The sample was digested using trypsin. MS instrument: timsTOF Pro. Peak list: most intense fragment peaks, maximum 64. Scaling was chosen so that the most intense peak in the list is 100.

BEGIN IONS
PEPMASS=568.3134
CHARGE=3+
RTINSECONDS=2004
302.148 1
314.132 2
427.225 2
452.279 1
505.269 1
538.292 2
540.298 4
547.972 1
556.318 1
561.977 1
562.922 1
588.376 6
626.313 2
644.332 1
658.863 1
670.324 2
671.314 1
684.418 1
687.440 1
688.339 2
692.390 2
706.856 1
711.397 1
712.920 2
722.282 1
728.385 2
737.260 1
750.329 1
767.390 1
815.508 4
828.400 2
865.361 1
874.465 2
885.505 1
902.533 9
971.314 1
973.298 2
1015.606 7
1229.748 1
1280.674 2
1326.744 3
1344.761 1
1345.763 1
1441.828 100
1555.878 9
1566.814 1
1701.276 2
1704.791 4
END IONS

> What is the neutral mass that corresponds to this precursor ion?
It is 1701.918 Da, since (m/z − 1.00728) × 3 gives that value.

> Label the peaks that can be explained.
588.38 is y5, 687.44 is y6 +V, 815.51 is y7 +Q, 902.53 is y8 +S, 1015.61 is y9 +L, 1229.75 is y11 +TI, 1344.76 is y12 +D, 1441.83 is y13 +P, 1555.88 is y14 +N, 688.34 is b6, 885.51 is y8-NH3, 1326.74 is y12-H2O, 670.32 is b6-H2O, 671.31 is b6-NH3, 1345.76 is y12 isotope

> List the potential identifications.
FNPDTILSQVAEIKK
Confidence: fairly high, 90%
Alternative assignments: -

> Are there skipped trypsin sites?
1, on the C-terminal side of K14.

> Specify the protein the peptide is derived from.
5-methyltetrahydropteroyltriglutamate--homocysteine S-methyltransferase (L915_05555, W2H6F3), residues 302 to 316 (not unique: other genes encoding it, 3).